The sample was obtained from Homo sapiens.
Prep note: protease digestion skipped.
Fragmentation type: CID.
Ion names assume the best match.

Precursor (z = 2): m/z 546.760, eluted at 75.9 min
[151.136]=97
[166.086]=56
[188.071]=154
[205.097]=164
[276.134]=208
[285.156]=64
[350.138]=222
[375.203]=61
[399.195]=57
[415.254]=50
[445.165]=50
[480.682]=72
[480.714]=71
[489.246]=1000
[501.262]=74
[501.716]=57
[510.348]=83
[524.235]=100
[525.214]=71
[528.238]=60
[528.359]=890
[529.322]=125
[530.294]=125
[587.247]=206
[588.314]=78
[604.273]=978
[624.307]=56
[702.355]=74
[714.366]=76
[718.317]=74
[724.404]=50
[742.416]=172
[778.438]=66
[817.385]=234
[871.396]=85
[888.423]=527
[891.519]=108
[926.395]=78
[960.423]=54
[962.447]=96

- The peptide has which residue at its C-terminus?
  Tryptophan, i.e. W.

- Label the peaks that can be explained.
  205.097 y1 +W, 276.134 y2 +A, 375.203 y3 +V, 489.246 y4 +N, 588.314 y5 +V, 702.355 y6 +N, 604.273 b6, 718.317 b7 +N, 817.385 b8 +V, 888.423 b9 +A, 587.247 b6-NH3, 871.396 b9-NH3, 285.156 internal-NVA

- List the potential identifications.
  GEGFNVNVAW
Conf.: 0.99